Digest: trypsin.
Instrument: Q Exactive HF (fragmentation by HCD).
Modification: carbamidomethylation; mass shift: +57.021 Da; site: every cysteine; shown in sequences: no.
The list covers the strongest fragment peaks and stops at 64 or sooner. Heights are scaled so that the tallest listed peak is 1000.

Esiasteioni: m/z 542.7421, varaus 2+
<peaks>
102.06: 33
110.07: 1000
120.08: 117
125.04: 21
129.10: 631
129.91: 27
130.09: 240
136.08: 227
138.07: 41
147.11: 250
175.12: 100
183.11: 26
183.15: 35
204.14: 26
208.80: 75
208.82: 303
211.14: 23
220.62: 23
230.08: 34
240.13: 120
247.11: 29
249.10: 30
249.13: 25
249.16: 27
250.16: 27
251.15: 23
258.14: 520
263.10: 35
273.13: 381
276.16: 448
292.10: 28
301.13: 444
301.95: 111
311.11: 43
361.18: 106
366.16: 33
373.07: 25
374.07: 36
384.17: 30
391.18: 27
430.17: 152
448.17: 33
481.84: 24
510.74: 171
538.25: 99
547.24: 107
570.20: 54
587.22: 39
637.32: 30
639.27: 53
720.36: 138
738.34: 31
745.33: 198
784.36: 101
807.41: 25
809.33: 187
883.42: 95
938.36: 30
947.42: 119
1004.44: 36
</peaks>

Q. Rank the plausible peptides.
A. HYM(ox)VFDEK (secure, 99%)

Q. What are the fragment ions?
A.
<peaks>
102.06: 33 [imm. E]
110.07: 1000 [imm. H]
120.08: 117 [imm. F]
125.04: 21 [n/a]
129.10: 631 [y1-H2O]
129.91: 27 [n/a]
130.09: 240 [y1-NH3]
136.08: 227 [imm. Y]
138.07: 41 [n/a]
147.11: 250 [y1]
175.12: 100 [n/a]
183.11: 26 [n/a]
183.15: 35 [n/a]
204.14: 26 [n/a]
208.80: 75 [n/a]
208.82: 303 [n/a]
211.14: 23 [n/a]
220.62: 23 [n/a]
230.08: 34 [n/a]
240.13: 120 [n/a]
247.11: 29 [int. M(ox)V]
249.10: 30 [n/a]
249.13: 25 [n/a]
249.16: 27 [n/a]
250.16: 27 [n/a]
251.15: 23 [n/a]
258.14: 520 [y2-H2O]
263.10: 35 [int. FD]
273.13: 381 [a2]
276.16: 448 [y2]
292.10: 28 [n/a]
301.13: 444 [b2]
301.95: 111 [n/a]
311.11: 43 [int. YM(ox)]
361.18: 106 [n/a]
366.16: 33 [n/a]
373.07: 25 [n/a]
374.07: 36 [n/a]
384.17: 30 [y6-NH3(2+)]
391.18: 27 [y3]
430.17: 152 [n/a]
448.17: 33 [n/a]
481.84: 24 [n/a]
510.74: 171 [precursor-CH4SO(2+)]
538.25: 99 [y4]
547.24: 107 [b4]
570.20: 54 [n/a]
587.22: 39 [n/a]
637.32: 30 [y5]
639.27: 53 [n/a]
720.36: 138 [y6-CH4SO]
738.34: 31 [n/a]
745.33: 198 [b6-CH4SO]
784.36: 101 [y6]
807.41: 25 [n/a]
809.33: 187 [b6]
883.42: 95 [y7-CH4SO]
938.36: 30 [n/a]
947.42: 119 [y7]
1004.44: 36 [n/a]
</peaks>

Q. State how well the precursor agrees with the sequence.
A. With a calculated m/z of 542.7420, the error comes to +0.1 ppm.

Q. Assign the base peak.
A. It is imm. H at m/z 110.07: the immonium ion of histidine.